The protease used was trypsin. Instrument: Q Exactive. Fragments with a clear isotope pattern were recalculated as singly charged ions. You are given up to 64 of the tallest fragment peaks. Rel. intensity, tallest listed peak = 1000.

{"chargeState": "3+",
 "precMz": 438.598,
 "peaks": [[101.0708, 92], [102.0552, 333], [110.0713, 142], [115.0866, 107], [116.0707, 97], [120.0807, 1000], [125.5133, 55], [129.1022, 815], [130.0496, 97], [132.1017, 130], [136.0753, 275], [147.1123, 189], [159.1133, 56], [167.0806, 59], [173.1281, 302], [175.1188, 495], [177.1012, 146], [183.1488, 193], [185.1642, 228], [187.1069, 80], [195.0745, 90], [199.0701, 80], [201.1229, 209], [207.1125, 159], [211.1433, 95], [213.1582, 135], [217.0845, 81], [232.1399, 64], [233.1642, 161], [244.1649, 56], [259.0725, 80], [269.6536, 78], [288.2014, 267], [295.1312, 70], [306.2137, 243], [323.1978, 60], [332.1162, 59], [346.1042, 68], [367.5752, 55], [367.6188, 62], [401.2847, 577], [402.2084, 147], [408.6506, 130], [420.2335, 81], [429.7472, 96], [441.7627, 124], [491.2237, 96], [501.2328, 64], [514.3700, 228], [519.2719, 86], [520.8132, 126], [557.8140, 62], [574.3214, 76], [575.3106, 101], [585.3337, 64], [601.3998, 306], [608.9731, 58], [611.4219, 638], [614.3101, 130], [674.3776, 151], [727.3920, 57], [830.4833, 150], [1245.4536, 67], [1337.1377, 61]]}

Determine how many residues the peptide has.
The peptide is 12 residues long.

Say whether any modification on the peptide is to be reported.
No, nothing to report.

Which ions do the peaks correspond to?
| m/z | ion |
|---|---|
| 102.0552 | E immonium |
| 175.1188 | y1 |
| 211.1433 | b2-NH3 |
| 288.2014 | y2 |
| 306.2137 | y5(2+) |
| 401.2847 | y3 |
| 514.3700 | y4 |
| 574.3214 | b6 |
| 611.4219 | y5 |

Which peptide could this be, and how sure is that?
KVSATSEPLLLR - 99%

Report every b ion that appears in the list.
b6.

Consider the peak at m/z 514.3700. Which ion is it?
The ion observed at m/z 514.3700 is y4. It represents the last 4 residues (LLLR), charge 1+.